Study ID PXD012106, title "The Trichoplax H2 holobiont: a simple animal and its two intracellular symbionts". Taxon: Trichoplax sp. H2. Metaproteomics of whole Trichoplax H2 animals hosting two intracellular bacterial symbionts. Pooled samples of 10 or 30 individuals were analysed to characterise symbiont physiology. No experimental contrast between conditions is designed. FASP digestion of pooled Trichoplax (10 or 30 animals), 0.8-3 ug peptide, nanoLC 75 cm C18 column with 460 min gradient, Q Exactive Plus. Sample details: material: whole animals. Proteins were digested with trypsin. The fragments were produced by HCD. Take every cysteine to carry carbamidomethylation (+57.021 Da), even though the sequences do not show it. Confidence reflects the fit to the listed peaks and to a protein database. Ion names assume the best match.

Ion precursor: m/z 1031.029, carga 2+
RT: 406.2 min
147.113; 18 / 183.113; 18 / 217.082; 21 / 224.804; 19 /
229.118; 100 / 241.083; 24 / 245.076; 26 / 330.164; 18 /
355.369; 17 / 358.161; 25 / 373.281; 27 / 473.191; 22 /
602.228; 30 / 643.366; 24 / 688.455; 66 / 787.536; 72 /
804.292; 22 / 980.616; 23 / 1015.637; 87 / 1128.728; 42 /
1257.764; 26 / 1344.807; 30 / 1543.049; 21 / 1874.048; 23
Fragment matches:
ion	m/z
y1 +K	147.113
y3 +LI	373.281
y6 +TTL	688.455
y7 +V	787.536
y9 +DI	1015.637
y10 +L	1128.728
y11 +E	1257.764
y12 +S	1344.807
b2 +LD	229.118
b3 +E	358.161
b5 +ED	602.228
b7 +DS	804.292
a3	330.164
internal SE	217.082
internal DE	245.076
Hits: {"LDEEDDSELDIVTTLLIK": 0.99}
Formula: C89H149N19O36
Theoretical neutral mass: 2060.0413 Da
Intensity explained: 76%
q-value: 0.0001
Residues the ladder does not order: L1-D2, E4-D5, D10-I11, T13-L15